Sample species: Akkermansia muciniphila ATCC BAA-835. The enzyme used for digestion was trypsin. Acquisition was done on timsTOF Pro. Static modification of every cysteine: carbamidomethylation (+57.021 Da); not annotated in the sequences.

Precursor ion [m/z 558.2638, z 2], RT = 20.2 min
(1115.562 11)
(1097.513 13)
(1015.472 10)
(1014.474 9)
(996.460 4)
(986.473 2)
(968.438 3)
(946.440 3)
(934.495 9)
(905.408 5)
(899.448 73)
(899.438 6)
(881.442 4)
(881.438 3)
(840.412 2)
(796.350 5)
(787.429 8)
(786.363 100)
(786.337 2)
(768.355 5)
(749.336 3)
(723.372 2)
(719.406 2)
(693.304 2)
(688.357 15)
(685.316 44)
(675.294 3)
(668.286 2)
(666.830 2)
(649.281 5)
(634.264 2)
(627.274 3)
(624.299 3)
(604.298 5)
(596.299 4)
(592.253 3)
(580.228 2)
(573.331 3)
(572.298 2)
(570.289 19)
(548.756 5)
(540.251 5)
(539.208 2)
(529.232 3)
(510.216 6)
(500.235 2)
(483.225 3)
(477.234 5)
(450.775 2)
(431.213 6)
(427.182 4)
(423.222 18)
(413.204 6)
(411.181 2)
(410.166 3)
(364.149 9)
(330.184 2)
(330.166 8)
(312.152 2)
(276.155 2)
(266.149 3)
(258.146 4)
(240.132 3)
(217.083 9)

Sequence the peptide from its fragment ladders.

In neutral form, the 2+ precursor at m/z 558.2638 has a mass of 1114.513 Da.

Stepping through the y ions from the C-terminus, beginning from water plus a proton (19.018):
y2 276.155: +257.137 = a mass that would fit E + K, or R + T
y3 423.222: +147.067 = F
y4 570.289: +147.067 = F
y5 685.316: +115.027 = D
y6 786.363: +101.047 = T
y7 899.448: +113.085 = L/I
y8 1014.474: +115.026 = D
Last y ion to MH+: 101.05 = T

The b-ion series, read from the N-terminus, with a start of 1.007 (one proton):
b2 217.083: +216.076 = a mass that would fit D + T, or E + S
b3 330.166: +113.083 = L/I
b4 431.213: +101.047 = T
b6 693.304: +262.091 = a mass that would fit D + F, or M + M
Remainder from the last b ion to MH+ minus water: 404.21 = an unresolved gap

Together the steps give TDLTDFF<257.137>, with each open stretch written as its mass. I and L are not distinguished.

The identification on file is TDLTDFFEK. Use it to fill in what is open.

EK accounts for the 257.137 gap (calc. 257.138).
Its calculated mass is 1114.518 Da, and the precursor gives 1114.513.

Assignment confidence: almost certain
Fragment annotation:
276.155: y2 +EK
423.222: y3 +F
570.289: y4 +F
685.316: y5 +D
786.363: y6 +T
899.448: y7 +L
1014.474: y8 +D
217.083: b2 +TD
330.166: b3 +L
431.213: b4 +T
693.304: b6 +DF
258.146: y2-H2O
668.286: y5-NH3
768.355: y6-H2O
881.442: y7-H2O
996.460: y8-H2O
312.152: b3-H2O
413.204: b4-H2O
675.294: b6-H2O
364.149: int(TDF)
477.234: int(LTDF)
539.208: int(DFFE)
1015.472: y8 13C